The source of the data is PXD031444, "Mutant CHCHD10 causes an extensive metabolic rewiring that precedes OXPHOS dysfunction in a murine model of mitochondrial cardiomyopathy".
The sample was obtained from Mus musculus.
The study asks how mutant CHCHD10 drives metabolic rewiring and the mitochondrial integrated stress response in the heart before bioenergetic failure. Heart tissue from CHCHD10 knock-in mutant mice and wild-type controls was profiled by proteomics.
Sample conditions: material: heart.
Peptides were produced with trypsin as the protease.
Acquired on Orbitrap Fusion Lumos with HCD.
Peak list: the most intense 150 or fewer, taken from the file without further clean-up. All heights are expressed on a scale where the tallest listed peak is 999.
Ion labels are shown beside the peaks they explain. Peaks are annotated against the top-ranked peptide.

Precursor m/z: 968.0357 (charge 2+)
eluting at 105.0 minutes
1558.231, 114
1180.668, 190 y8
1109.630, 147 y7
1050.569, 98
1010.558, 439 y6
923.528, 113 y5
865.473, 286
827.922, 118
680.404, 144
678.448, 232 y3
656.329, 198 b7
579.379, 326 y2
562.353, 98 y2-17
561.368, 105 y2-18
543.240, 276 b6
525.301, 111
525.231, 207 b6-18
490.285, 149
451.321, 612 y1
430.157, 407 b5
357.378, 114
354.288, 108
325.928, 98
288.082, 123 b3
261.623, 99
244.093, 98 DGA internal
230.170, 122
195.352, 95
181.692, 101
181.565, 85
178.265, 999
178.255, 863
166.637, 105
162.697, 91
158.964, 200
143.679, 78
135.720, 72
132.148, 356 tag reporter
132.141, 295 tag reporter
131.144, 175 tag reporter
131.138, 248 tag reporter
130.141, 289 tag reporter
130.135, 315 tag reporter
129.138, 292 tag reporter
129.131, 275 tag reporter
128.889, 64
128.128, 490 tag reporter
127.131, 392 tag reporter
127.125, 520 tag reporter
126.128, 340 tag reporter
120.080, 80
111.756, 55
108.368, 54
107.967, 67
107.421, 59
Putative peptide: DDGAAILVAVSNMVQK[TMTpro] (very high)
PTMs: a TMTpro tag on K16; Molecular formula: C77[13C]7H144N20[15N]2O27S; Bonds covered: 11 of 15; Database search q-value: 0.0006; Protein match: NADH-ubiquinone oxidoreductase 75 kDa subunit, mitochondrial (Ndufs1, Q91VD9); Protein's organism: Mus musculus; Precursor neutral mass: 1934.057 Da; Order not shown by the fragments: D1-G3, N12-M13